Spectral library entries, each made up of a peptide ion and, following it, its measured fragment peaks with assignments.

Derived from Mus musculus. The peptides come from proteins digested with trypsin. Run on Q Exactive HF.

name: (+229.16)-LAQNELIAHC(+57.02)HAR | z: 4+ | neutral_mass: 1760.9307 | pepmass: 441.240
m/z,norm. int.,assignment
136.076,8,
136.087,4,
141.102,4,
155.093,4,
158.093,12,y1-NH3
173.150,3,
175.119,36,y1
176.160,4,
181.109,4,int(AH-CO)
185.129,4,int(IA)
188.092,13,
188.160,5,
192.077,3,
199.181,8,int(LI-CO)
209.104,17,int(AH)
216.098,3,int(NE-CO)
217.134,3,
226.082,5,int(NE-H2O)
226.663,3,
227.175,3,int(LI)
230.170,100,cleaved tag
244.093,2,int(NE)
246.156,4,y2
248.181,13,
281.070,3,
295.151,3,
298.097,17,int(HC(+57.02))
315.259,19,a1
321.156,4,
322.945,3,
331.217,2,
337.113,3,
338.182,35,
340.656,18,y5 2+
343.254,52,b1
369.134,5,int(AHC(+57.02))
376.174,5,y6 2+
376.276,13,
383.215,10,y3
386.296,10,a2
394.736,3,
414.291,36,b2
431.318,15,
474.240,18,
514.356,3,a3
539.338,4,
542.350,17,b3
543.246,32,y4
545.313,22,
553.837,3,
583.869,3,
590.861,4,
614.294,4,
616.851,3,
656.394,4,b4
680.304,12,y5
711.445,4,
751.342,10,y6
973.143,3,
Match confidence: very high

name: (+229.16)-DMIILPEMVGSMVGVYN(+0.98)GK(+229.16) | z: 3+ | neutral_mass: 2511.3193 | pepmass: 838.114
m/z,norm. int.,assignment
120.081,6,
136.076,7,Imm-Y
143.082,2,
145.061,2,int(GS)
155.070,2,
157.097,3,int(VG)
175.156,1,
176.160,2,
183.149,2,int(LP-CO)
188.160,3,
199.108,11,int(PE-CO)
203.121,6,int(MV-CO)
211.144,3,int(LP)
219.080,2,int(SM)
226.119,6,int(VGS-H2O)
227.103,42,int(PE)
230.170,28,cleaved tag
231.117,3,int(MV)
244.129,3,int(VGS)
248.181,4,
258.091,2,
288.138,3,int(MVG)
340.187,4,int(LPE)
344.213,2,
345.197,6,b1
351.706,2,
357.159,3,
358.143,14,int(PEM)
375.169,2,int(MVGS)
376.276,13,y1
408.248,7,
429.217,3,
432.293,2,
433.297,58,y2
447.313,2,
448.243,4,a2
456.775,3,
457.211,4,int(PEMV)
476.238,20,b2
514.234,3,int(PEMVG)
521.297,4,
548.324,19,y3
561.327,8,a3
583.254,2,
588.317,2,
589.322,44,b3
674.410,4,a4
701.401,4,
702.406,71,b4
710.383,2,
711.387,26,y4
770.426,2,
787.495,3,a5
810.456,6,y5
814.488,5,
815.490,100,b5
867.477,23,y6
966.545,8,y7
1013.590,2,a7
1040.584,2,
1041.585,35,b7
1172.625,9,b8
1241.640,2,y10
1397.736,2,b11-H2O
Match confidence: very high

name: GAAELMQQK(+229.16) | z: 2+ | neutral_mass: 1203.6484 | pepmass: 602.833
m/z,norm. int.,assignment
143.082,8,int(AA)
149.074,6,
155.082,39,
167.082,6,
169.134,21,
171.113,6,
173.092,12,int(AE-CO)
175.119,6,
176.160,6,
184.061,7,
188.160,8,
195.077,5,
197.129,20,
200.103,60,b3
201.087,70,int(AE)
211.385,10,
212.103,4,
213.087,5,
215.139,13,int(EL-CO)
217.137,11,
225.123,8,int(EL-H2O)
227.103,8,
229.167,5,
230.170,94,cleaved tag
238.119,9,
240.098,7,
242.150,11,
243.134,10,int(EL)
248.181,9,
257.124,5,int(QQ)
258.109,7,
260.106,16,int(MQ)
266.114,6,
268.166,15,
272.124,7,int(AAE)
283.140,5,
284.124,6,
299.674,4,
301.151,12,a4
307.695,12,
311.135,8,b4-H2O
313.187,5,
314.171,16,int(AEL)
325.187,4,
326.171,5,
329.145,24,b4
331.254,5,
353.182,8,
356.164,5,
367.161,13,
376.276,100,y1
397.208,11,
414.235,7,
486.324,9,y2-H2O
487.308,28,y2-NH3
504.334,73,y2
597.356,5,
614.384,13,y3-H2O
615.366,49,y3-NH3
632.393,48,y3
728.396,5,
746.407,7,y4-NH3
763.433,48,y4
876.518,14,y5
Match confidence: very high

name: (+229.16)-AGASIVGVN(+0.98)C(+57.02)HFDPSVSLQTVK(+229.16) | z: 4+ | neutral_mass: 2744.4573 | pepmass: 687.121
m/z,norm. int.,assignment
120.081,16,Imm-F
133.043,5,Imm-C(cam)
136.076,9,
157.097,6,int(VG)
159.092,5,
159.113,5,int(SV-CO)
167.081,4,int(PS-H2O)
173.128,29,int(SI-CO)
175.119,7,
185.092,7,int(PS)
187.108,6,int(SV)
188.160,4,
201.123,10,int(SI)
211.481,7,
212.103,7,
213.087,6,int(DP)
230.170,53,cleaved tag
248.181,21,
256.129,7,
266.150,5,
273.212,4,a1
298.097,8,int(C(+57.02)H)
301.207,7,b1
343.723,8,y4-H2O 2+
351.731,7,
353.182,5,
376.275,100,y1
382.151,6,
400.161,11,int(HFD)
413.124,5,int(N(+0.98)C(+57.02)H)
429.266,10,b3
432.229,5,
475.344,43,y2
489.359,5,
498.287,7,b4-H2O
516.298,35,b4
560.192,13,int(N(+0.98)C(+57.02)HF)
576.392,47,y3
586.321,5,
588.855,4,
601.387,11,a5
603.327,7,
611.372,5,b5-H2O
621.344,4,
629.382,45,b5
634.834,12,
648.832,11,b11 2+
669.412,6,
675.219,8,
704.451,14,y4
708.368,5,
722.366,6,b12 2+
728.450,26,b6
779.879,56,b13 2+
785.471,22,b7
831.308,10,
862.917,10,b15-H2O 2+
884.540,11,b8
887.453,6,
955.965,4,b17-H2O 2+
999.567,27,b9
1068.588,6,
1131.602,7,a10
1159.597,18,b10
Match confidence: very high

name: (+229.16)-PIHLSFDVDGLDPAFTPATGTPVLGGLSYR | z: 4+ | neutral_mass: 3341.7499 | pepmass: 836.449
m/z,norm. int.,assignment
120.081,74,Imm-F
136.076,29,Imm-Y
141.102,33,int(PA-CO)
155.070,10,
169.097,48,int(PA)
169.133,24,int(PV-CO)
171.113,10,int(GL)
175.119,23,y1
181.097,7,int(TP-H2O)
185.092,10,int(DP-CO)
187.071,14,
188.160,8,
197.128,18,int(PV)
199.108,11,int(TP)
213.087,10,int(DP)
226.118,9,
228.134,9,int(LGG)
230.170,100,cleaved tag
248.181,23,
252.134,10,int(TPA-H2O)
259.180,11,
270.145,11,int(TPA)
284.124,10,int(DPA)
289.186,14,b3 2+
315.259,8,
316.165,10,int(PAF)
343.254,17,
345.728,9,b4 2+
359.212,16,
376.275,54,
380.239,17,b5-H2O 2+
383.192,10,int(GLDP)
389.244,14,b5 2+
401.112,11,
412.311,10,a2
433.297,22,
440.306,32,b2
456.338,8,
472.296,20,
473.329,8,
520.292,77,b7 2+
549.371,10,a3
564.175,10,
577.366,41,b3
580.366,10,
585.381,18,
627.340,26,b9 2+
635.213,8,
652.341,26,y6
655.850,41,b10 2+
665.385,8,
690.450,18,b4
760.902,7,b12-H2O 2+
765.425,25,y7
769.906,37,b12 2+
777.481,8,b5
864.493,8,y8
961.545,57,y9
972.544,8,
1039.580,16,b7
1087.673,18,
1119.615,12,y11
1220.663,8,y12
1388.752,20,y14
Match confidence: very high